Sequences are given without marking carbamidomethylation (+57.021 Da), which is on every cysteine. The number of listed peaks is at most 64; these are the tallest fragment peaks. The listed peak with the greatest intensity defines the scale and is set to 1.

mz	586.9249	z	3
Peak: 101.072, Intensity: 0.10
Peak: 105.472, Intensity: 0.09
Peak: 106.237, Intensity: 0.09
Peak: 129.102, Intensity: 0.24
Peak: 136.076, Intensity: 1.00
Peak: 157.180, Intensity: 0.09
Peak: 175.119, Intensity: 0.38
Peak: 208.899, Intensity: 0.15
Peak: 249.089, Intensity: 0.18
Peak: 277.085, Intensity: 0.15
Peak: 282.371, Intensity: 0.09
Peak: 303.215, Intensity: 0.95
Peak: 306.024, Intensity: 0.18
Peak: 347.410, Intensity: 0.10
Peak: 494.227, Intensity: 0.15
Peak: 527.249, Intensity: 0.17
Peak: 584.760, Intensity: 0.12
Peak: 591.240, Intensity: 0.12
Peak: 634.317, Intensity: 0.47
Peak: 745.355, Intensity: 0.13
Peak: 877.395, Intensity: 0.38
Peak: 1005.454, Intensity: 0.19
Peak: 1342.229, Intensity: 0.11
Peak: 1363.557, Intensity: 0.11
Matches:
* M[Oxidation]ESNLYQDQSEDKR [0.99]
Calculated mass: 1757.7526 Da | Mass error: +0.1 ppm | Explained intensity: 75% | Cleavages seen: 7 of 13 | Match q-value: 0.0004 | From protein: Small integral membrane protein 24 (SMIM24, O75264) | Location: 71-84
Marked peaks: {"imm. Q": 101.072, "imm. Y": 136.076, "y1": 175.119, "a2": 249.089, "b2": 277.085, "y2": 303.215, "y8-H2O²⁺": 494.227, "y9²⁺": 584.760, "b5": 591.240, "y5": 634.317, "y6-NH3": 745.355, "y7": 877.395, "y8": 1005.454}

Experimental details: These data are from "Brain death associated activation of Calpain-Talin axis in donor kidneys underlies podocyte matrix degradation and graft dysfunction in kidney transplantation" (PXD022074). Sampled organism(s): Homo sapiens. Conditions of this sample: run type: fraction series; material: kidney cortex biopsy, pooled; fraction: gel slice 21. Proteins were subjected to digestion with trypsin. The instrument in this experiment was Q Exactive HF.